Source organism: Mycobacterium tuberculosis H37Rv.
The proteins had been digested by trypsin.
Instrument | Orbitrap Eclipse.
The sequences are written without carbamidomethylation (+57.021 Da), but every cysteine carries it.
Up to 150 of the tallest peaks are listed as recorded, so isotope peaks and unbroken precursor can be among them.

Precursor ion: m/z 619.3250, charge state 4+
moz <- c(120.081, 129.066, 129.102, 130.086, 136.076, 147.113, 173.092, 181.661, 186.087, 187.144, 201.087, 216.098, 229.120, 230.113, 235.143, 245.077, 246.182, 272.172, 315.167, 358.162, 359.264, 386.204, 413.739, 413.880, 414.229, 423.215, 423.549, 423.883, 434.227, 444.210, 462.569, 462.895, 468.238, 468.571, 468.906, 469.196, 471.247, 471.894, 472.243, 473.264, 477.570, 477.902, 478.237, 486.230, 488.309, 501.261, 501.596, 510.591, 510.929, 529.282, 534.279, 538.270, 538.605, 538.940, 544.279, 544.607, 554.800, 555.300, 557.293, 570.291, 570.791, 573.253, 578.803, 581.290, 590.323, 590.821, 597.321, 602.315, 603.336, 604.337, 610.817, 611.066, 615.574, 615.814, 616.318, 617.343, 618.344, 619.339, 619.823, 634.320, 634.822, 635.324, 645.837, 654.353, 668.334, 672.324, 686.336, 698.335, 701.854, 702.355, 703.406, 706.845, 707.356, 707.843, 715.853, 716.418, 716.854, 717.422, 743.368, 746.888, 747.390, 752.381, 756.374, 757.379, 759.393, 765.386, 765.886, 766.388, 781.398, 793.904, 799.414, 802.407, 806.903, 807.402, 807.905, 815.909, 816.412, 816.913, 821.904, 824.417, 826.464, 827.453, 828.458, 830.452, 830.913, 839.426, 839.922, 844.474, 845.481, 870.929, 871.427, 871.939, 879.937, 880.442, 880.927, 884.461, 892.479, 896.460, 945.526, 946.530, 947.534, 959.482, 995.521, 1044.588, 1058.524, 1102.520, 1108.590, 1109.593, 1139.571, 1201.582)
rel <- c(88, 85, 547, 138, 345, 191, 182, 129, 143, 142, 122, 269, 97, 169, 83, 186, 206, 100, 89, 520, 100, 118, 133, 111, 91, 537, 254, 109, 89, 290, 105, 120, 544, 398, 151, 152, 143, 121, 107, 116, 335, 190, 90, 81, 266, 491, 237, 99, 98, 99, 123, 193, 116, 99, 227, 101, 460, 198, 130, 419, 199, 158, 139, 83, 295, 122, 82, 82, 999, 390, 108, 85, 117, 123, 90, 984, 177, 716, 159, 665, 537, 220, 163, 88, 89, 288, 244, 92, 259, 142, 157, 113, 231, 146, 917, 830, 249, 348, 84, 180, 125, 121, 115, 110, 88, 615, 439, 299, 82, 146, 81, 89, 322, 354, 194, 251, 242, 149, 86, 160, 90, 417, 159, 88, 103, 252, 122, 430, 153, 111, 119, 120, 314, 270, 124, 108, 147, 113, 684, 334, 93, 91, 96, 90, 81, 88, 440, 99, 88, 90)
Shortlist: {"AEKDLDKTTHQYVTQIDELVK": 0.99}
Modified residues: none
Chemical formula: C108H176N28O38
Theoretical neutral mass: 2473.2700 Da
Error: +0.3 ppm
From protein: Ribosome-recycling factor (frr, P9WGY1)
Residues: 156-176
Organism: Mycobacterium tuberculosis
Observed mass: 2473.271 Da
Fragment matches: y1-H2O+ at 129.102, y1-NH3+ at 130.086, imm Y at 136.076, y1+ at 147.113, a2+ at 173.092, b2+ at 201.087, internal-DL at 229.120, internal-TQ at 230.113, internal-DE at 245.077, y2+ at 246.182, internal-IDE at 358.162, y3+ at 359.264, y7-H2O++ at 413.739, y7-NH3++ at 414.229, b11+++ at 423.215, b11+++ M+1 at 423.549, b11+++ M+2 at 423.883, b4+ at 444.210, internal-IDEL at 471.247, internal-KDLD at 472.243, y8++ at 473.264, b12+++ at 477.570, b12+++ M+1 at 477.902, b12+++ M+2 at 478.237, y4+ at 488.309, b13+++ at 510.591, b13+++ M+1 at 510.929, b14+++ at 544.279, b5+ at 557.293, b10++ at 570.291, b10++ M+1 at 570.791, y5+ at 603.336, y5+ M+1 at 604.337, b11++ at 634.320, b11++ M+1 at 634.822, b11++ M+2 at 635.324, b6+ at 672.324, b12-H2O++ at 706.845, b12++ at 715.853, y6+ at 716.418, y6+ M+1 at 717.422, b13-H2O++ at 756.374, b13++ at 765.386, b13++ M+1 at 765.886, b13++ M+2 at 766.388, b14-H2O++ at 806.903, b14-NH3++ at 807.402, b14-NH3++ M+1 at 807.905, b14++ at 815.909, b14++ M+1 at 816.412, b14++ M+2 at 816.913, y7-H2O+ at 826.464, y7-NH3+ at 827.453, y7-NH3+ M+1 at 828.458, y7+ at 844.474, y7+ M+1 at 845.481, b15-H2O++ at 870.929, b15-H2O++ M+1 at 871.427, b15++ at 879.937, b15++ M+1 at 880.442, y8+ at 945.526, y8+ M+1 at 946.530, y8+ M+2 at 947.534, y9+ at 1044.588, b18++ at 1058.524, b10+ at 1139.571